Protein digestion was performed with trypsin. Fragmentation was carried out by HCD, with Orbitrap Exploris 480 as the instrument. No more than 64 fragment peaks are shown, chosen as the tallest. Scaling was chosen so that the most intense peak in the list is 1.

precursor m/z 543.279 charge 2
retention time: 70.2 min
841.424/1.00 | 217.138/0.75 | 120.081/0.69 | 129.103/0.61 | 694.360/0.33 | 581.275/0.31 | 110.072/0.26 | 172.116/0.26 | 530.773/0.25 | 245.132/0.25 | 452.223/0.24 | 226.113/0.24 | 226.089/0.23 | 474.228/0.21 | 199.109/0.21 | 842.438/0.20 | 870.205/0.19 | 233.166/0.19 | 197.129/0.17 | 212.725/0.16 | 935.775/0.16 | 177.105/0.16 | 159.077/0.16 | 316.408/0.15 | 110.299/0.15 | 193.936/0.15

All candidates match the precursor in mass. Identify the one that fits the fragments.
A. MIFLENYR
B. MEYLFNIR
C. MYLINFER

A - MIFLENYR.

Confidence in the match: almost certain
Peak annotations: {"y3": 452.223, "y4": 581.275, "y5": 694.360, "y6": 841.424, "b2": 245.132, "a2": 217.138, "immonium F": 120.081}